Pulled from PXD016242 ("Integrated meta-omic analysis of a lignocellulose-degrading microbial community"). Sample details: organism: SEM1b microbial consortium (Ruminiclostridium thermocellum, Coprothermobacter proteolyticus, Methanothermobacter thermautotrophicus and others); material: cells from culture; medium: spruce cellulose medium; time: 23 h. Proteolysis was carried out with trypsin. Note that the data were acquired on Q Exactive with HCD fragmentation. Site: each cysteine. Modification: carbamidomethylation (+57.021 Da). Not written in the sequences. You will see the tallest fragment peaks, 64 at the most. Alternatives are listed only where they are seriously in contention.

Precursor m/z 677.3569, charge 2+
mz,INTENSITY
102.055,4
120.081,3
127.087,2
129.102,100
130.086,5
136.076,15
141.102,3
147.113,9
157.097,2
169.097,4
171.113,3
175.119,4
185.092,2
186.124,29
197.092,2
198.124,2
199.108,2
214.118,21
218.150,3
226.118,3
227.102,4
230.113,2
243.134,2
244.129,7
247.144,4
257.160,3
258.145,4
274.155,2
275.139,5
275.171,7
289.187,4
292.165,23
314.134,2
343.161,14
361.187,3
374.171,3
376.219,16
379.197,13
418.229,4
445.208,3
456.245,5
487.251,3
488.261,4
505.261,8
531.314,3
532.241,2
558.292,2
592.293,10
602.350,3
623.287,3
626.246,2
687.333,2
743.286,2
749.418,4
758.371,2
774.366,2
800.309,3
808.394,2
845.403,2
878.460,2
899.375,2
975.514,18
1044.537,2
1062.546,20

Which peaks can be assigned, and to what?
- 129.102: y1-H2O
- 292.165: b2
- 1062.546: y10
- 975.514: y9
- 136.076: immonium Y
- 379.197: b3
- 147.113: y1
- 130.086: y1-NH3
- 275.139: b2-NH3
- 418.229: y4
- 749.418: y7
- 102.055: immonium E
- 488.261: y9++
- 289.187: y3
- 361.187: b3-H2O
- 531.314: y5
- 445.208: internal PEFA
- 218.150: y2
- 602.350: y6
- 374.171: internal PEF
- 120.081: immonium F
- 1044.537: y10-H2O
- 274.155: b2-H2O
- 878.460: y8
- 558.292: internal PEFAL
- 314.134: internal SPE
- 687.333: internal PEFALE

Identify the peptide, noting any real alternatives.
{"YKSPEFALEAAK": "very strong, 99%"}